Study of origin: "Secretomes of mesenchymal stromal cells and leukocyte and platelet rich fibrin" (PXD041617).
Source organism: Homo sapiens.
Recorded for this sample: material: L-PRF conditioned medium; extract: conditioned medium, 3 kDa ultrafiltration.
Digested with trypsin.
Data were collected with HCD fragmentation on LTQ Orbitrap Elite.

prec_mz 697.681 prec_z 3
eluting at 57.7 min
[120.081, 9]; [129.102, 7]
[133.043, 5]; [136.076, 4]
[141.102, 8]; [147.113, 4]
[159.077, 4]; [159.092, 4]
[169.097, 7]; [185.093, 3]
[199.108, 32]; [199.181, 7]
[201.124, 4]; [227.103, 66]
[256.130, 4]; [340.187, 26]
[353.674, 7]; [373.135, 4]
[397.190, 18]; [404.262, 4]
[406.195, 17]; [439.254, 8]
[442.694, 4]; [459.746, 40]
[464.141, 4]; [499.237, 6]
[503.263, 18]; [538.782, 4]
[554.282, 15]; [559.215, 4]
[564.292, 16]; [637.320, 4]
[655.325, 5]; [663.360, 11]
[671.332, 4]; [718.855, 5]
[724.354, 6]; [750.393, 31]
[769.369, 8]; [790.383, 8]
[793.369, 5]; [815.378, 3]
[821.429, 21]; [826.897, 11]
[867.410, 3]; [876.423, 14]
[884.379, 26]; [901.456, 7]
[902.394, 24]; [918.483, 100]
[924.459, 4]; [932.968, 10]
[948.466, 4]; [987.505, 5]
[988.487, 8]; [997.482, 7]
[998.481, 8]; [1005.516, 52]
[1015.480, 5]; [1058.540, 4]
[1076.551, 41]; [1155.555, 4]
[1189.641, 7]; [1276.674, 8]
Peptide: PEIVDTC(cam)SLASPASVC(cam)RTK
Match probability: 99%
Mods: carbamidomethylation on C7 and carbamidomethylation on C16
Calculated mass: 2090.0136 Da
Bonds covered: 17 of 18
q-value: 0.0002
Protein's organism: Homo sapiens
Order taken from the database: R17-T18
Labelled peaks: y1 = 147.113 | y3 = 404.262 | y4 = 564.292 | y5 = 663.360 | y6 = 750.393 | y7 = 821.429 | y8 = 918.483 | y8²⁺ = 459.746 | y9 = 1005.516 | y9²⁺ = 503.263 | y10 = 1076.551 | y10²⁺ = 538.782 | y11 = 1189.641 | y12 = 1276.674 | y13²⁺ = 718.855 | y14²⁺ = 769.369 | y15²⁺ = 826.897 | y16²⁺ = 876.423 | y17²⁺ = 932.968 | y18²⁺ = 997.482 | b2 = 227.103 | b3 = 340.187 | b4 = 439.254 | b5 = 554.282 | b6 = 655.325 | b8 = 902.394 | b9 = 1015.480 | y1-H2O = 129.102 | y8-NH3 = 901.456 | y9-H2O = 987.505 | y9-NH3 = 988.487 | y10-H2O = 1058.540 | y16-H2O²⁺ = 867.410 | y17-NH3²⁺ = 924.459 | b6-H2O = 637.320 | b8-H2O = 884.379 | a2 = 199.108 | int(PA-CO) = 141.102 | int(AS) = 159.077 | int(PA) = 169.097 | int(SP) = 185.093 | int(SL) = 201.124 | int(ASP) = 256.130 | int(PASVC(cam)R) = 671.332 | immonium C(cam) = 133.043